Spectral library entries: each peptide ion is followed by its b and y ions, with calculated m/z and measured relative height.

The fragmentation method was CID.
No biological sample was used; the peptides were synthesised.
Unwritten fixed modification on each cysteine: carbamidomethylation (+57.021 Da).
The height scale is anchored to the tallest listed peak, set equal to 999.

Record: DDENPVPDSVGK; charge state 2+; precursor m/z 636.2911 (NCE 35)
204.134[29] y2
231.061[60] b2
301.661[2] y6(2+)
303.203[8] y3
351.195[1] y7(2+)
360.104[91] b3
390.235[27] y4
399.721[8] y8(2+)
474.147[419] b4
505.262[18] y5
521.264[104] y10(2+)
571.199[34] b5
578.778[5] y11(2+)
602.314[876] y6
670.268[418] b6
701.383[47] y7
767.321[13] b7
798.436[999] y8
882.348[17] b8
912.479[183] y9
969.380[17] b9
1041.521[11] y10
1068.448[80] b10
1125.469[8] b11

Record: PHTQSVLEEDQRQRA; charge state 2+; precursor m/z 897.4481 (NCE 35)
374.215[64] y3
382.208[4] b7(2+)
464.225[23] b4
511.251[6] b9(2+)
516.247[19] y8(2+)
530.316[13] y4
551.257[37] b5
622.323[18] y10(2+)
650.326[66] b6
658.374[925] y5
729.868[72] y12(2+)
763.410[115] b7
773.401[120] y6
774.874[85] b13(2+)
780.392[164] y13(2+)
848.922[117] y14(2+)
852.924[557] b14(2+)
892.452[12] b8
902.444[21] y7
1021.495[149] b9
1031.486[42] y8
1136.522[999] b10
1144.571[35] y9
1243.639[23] y10
1264.580[31] b11
1330.671[7] y11
1420.682[25] b12
1548.740[23] b13

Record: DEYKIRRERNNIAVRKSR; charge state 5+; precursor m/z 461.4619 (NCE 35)
175.119[26] y1
239.489[3] y6(3+)
245.077[23] b2
262.151[8] y2
269.145[1] b6(3+)
273.677[2] y4(2+)
277.184[4] y7(3+)
315.198[6] y8(3+)
321.179[1] b7(3+)
323.211[6] y5(2+)
325.163[1] b5(2+)
353.212[6] y9(3+)
358.730[51] y6(2+)
390.246[32] y3
408.140[16] b3
415.272[139] y7(2+)
416.227[306] b9(3+)
448.260[97] y11(3+)
454.241[75] b10(3+)
472.293[999] y8(2+)
481.264[25] b7(2+)
500.294[29] y12(3+)
529.315[76] y9(2+)
536.235[24] b4
545.786[27] b8(2+)
546.347[72] y4
552.328[24] y13(3+)
586.652[16] b14(3+)
623.836[20] b9(2+)
638.685[7] b15(3+)
645.415[7] y5
649.319[3] b5
671.887[4] y11(2+)
681.384[6] b16(3+)
687.075[1] y16(3+)
710.394[2] b17(3+)
716.453[10] y6
730.089[5] y17(3+)
737.879[1] b11(2+)
794.421[1] b12(2+)
805.420[3] b6
829.940[2] b13(2+)
943.580[1] y8
961.521[1] b7
1090.564[1] b8

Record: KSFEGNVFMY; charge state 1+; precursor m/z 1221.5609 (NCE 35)
460.190[6] y3
492.245[118] b4
549.267[86] b5
559.258[8] y4
663.310[88] b6
673.301[12] y5
730.323[16] y6
762.378[458] b7
859.365[26] y7
909.446[442] b8
1006.434[57] y8
1040.487[999] b9
1093.466[32] y9

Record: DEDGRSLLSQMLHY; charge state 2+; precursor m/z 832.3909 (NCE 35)
245.077[3] b2
319.140[254] y2
360.104[6] b3
387.175[2] b7(2+)
432.224[54] y3
443.717[8] b8(2+)
446.223[1] y7(2+)
487.233[7] b9(2+)
546.281[8] y9(2+)
551.262[50] b10(2+)
563.265[71] y4
573.226[50] b5
616.782[70] b11(2+)
624.332[8] y10(2+)
652.843[392] y11(2+)
660.258[29] b6
673.324[60] b12(2+)
691.323[33] y5
710.356[140] y12(2+)
741.854[661] b13(2+)
773.342[89] b7
774.877[287] y13(2+)
778.355[192] y6
886.427[258] b8
891.439[64] y7
973.458[75] b9
1004.523[25] y8
1091.555[48] y9
1101.517[225] b10
1232.558[275] b11
1247.656[7] y10
1304.678[3] y11
1345.642[999] b12
1419.705[3] y12
1482.701[4] b13
1548.748[1] y13

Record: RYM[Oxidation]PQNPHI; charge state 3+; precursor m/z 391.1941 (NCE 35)
132.102[30] y1
183.610[34] y3(2+)
234.107[657] b3(2+)
240.632[60] y4(2+)
269.161[355] y2
304.661[4] y5(2+)
320.172[107] b2
346.663[999] b5(2+)
353.188[557] y6(2+)
366.214[397] y3
403.684[252] b6(2+)
426.705[10] y7(2+)
467.207[851] b3
480.257[748] y4
520.740[78] b8(2+)
564.260[13] b4
608.315[28] y5
692.318[34] b5
705.368[152] y6
806.361[7] b6

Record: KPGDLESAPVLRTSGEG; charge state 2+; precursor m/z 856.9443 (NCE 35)
262.103[1] y3
283.176[13] b3
349.135[6] y4
398.203[130] b4
448.230[11] b9(2+)
450.183[17] y5
458.248[7] y9(2+)
511.287[60] b5
537.283[8] y11(2+)
554.306[14] b11(2+)
601.804[3] y12(2+)
606.284[126] y6
632.356[61] b12(2+)
640.330[166] b6
658.346[8] y13(2+)
682.880[41] b13(2+)
719.368[109] y7
726.396[63] b14(2+)
727.362[63] b7
744.370[9] y15(2+)
754.907[45] b15(2+)
792.897[504] y16(2+)
798.399[276] b8
818.437[36] y8
819.428[406] b16(2+)
895.452[9] b9
915.489[999] y9
986.527[287] y10
994.520[60] b10
1073.559[652] y11
1107.604[75] b11
1202.601[344] y12
1263.706[8] b12
1315.685[480] y13
1364.753[4] b13
1430.712[146] y14
1451.785[2] b14
1487.734[353] y15
1508.807[1] b15
1584.786[189] y16

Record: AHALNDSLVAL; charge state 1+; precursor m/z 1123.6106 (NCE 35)
393.224[14] b4
415.292[1] y4
507.267[28] b5
622.294[100] b6
709.326[56] b7
731.393[2] y7
822.410[268] b8
844.477[7] y8
915.515[12] y9
921.479[999] b9
992.516[734] b10
1052.573[3] y10

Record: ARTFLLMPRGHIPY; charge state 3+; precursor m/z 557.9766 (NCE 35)
165.100[3] b3(2+)
182.081[13] y1
228.146[1] b2
238.634[1] b4(2+)
279.134[378] y2
295.176[1] b5(2+)
329.193[2] b3
351.719[1] b6(2+)
371.703[1] y6(2+)
392.218[25] y3
417.239[3] b7(2+)
420.230[14] y7(2+)
465.765[15] b8(2+)
476.262[4] b4
485.750[4] y8(2+)
529.277[4] y4
542.292[2] y9(2+)
543.816[10] b9(2+)
572.326[5] b10(2+)
586.298[1] y5
589.346[7] b5
640.856[120] b11(2+)
672.368[1] y11(2+)
697.398[999] b12(2+)
702.430[15] b6
722.892[3] y12(2+)
742.399[2] y6
745.924[11] b13(2+)
833.470[5] b7
839.452[18] y7
930.523[1] b8
970.493[2] y8
1083.577[1] y9
1086.624[1] b9
1280.704[1] b11

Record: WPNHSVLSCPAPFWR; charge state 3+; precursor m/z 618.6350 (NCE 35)
175.119[2] y1
268.124[2] b4(2+)
284.139[5] b2
303.163[87] y4(2+)
311.640[4] b5(2+)
338.682[11] y5(2+)
361.174[27] b6(2+)
361.198[27] y2
387.208[364] y6(2+)
398.182[7] b3
417.716[44] b7(2+)
461.233[32] b8(2+)
467.224[217] y7(2+)
508.267[33] y3
510.740[68] y8(2+)
535.241[39] b4
541.248[317] b9(2+)
567.282[54] y9(2+)
589.774[71] b10(2+)
605.319[578] y4
616.816[1] y10(2+)
622.273[4] b5
625.293[37] b11(2+)
660.332[8] y11(2+)
673.819[9] b12(2+)
676.357[67] y5
721.342[72] b6
728.861[10] y12(2+)
747.353[14] b13(2+)
773.409[999] y6
834.409[128] y14(2+)
834.426[128] b7
840.393[24] b14(2+)
921.458[81] b8
933.440[43] y7
1020.472[34] y8
1081.488[161] b9
1133.556[3] y9
1232.625[3] y10
1249.578[20] b11

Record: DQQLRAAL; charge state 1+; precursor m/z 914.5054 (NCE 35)
372.151[20] b3
430.277[7] y4
485.235[16] b4
543.361[13] y5
641.337[71] b5
671.420[16] y6
712.374[21] b6
783.411[54] b7
799.478[999] y7

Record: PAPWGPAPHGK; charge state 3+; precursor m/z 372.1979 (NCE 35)
147.113[2] y1
169.097[127] b2
171.100[3] y3(2+)
204.134[20] y2
219.627[47] y4(2+)
255.145[6] y5(2+)
266.150[4] b3
303.672[266] y6(2+)
332.182[45] y7(2+)
341.193[32] y3
425.222[32] y8(2+)
438.246[213] y4
452.229[13] b4
456.230[23] b9(2+)
473.748[999] y9(2+)
484.741[5] b10(2+)
509.251[316] b5
509.267[316] y10(2+)
509.283[316] y5
606.303[44] b6
606.336[44] y6
663.357[65] y7
677.341[16] b7
774.393[1] b8
849.437[7] y8

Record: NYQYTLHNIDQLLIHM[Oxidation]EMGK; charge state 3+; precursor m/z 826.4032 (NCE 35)
278.114[124] b2
335.175[167] y3
374.659[93] y6(2+)
406.172[363] b3
431.202[80] y7(2+)
464.217[105] y4
487.744[287] y8(2+)
544.286[106] y9(2+)
569.235[223] b4
574.280[98] b9(2+)
608.315[265] y10(2+)
611.253[400] y5
670.283[157] b5
695.823[686] b11(2+)
722.370[177] y12(2+)
748.312[999] y6
752.365[972] b12(2+)
779.392[180] y13(2+)
783.367[276] b6
808.907[941] b13(2+)
861.396[827] y7
865.449[89] b14(2+)
904.463[481] y15(2+)
920.426[302] b7
933.979[304] b15(2+)
954.987[308] y16(2+)
974.480[488] y8
1007.496[176] b16(2+)
1034.469[141] b8
1072.017[163] b17(2+)
1087.564[350] y9
1147.553[239] b9
1166.048[113] b19(2+)
1182.080[63] y19(2+)
1215.622[93] y10
1262.580[292] b10
1330.649[67] y11
1390.639[31] b11
1503.723[47] b12
1616.807[74] b13